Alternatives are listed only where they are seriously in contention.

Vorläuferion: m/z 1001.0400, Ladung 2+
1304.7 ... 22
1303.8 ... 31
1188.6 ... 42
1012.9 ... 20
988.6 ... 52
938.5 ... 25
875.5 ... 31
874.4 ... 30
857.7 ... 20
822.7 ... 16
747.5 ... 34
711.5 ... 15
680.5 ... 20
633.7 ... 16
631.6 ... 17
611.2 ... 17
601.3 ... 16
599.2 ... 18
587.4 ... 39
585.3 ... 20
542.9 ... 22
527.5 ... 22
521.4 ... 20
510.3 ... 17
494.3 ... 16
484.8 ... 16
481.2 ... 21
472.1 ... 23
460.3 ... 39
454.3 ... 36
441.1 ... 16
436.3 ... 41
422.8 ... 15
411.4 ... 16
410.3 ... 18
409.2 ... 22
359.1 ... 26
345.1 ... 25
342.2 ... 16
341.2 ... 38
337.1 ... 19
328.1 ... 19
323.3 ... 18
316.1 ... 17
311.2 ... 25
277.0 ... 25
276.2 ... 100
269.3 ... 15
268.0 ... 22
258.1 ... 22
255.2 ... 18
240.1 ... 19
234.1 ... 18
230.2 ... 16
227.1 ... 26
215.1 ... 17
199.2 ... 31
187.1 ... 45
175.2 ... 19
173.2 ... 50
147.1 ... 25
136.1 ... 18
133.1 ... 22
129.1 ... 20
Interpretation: SVATLILDSLLQC(cam)PVDTR
Confidence in the match: secure
PTMs: carbamidomethylation on C13 | Calculated monoisotopic mass: 2000.0612 Da | Error: +2.1 ppm | From protein: Actin related protein 10 (Actr10, A0A8I6A8R4) | Protein's organism: Rattus norvegicus | Precursor neutral mass: 2000.065 Da
Fragment assignments:
175.2 → y1
187.1 → b2
230.2 → a3
240.1 → b3-H2O
258.1 → b3
276.2 → y2
341.2 → b4-H2O
359.1 → b4
454.3 → b5-H2O
472.1 → b5 or y4-H2O
585.3 → b6
587.4 → y5
680.5 → b7-H2O
747.5 → y6
875.5 → y7
988.6 → y8
1188.6 → y10
1303.8 → y11
1304.7 → y11 M+1

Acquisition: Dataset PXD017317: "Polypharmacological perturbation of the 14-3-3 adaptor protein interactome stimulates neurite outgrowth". Sample origin: Rattus norvegicus. Cleaved with trypsin. Instrument used: Orbitrap Fusion. Fragment m/z values are accurate only to about 0.5.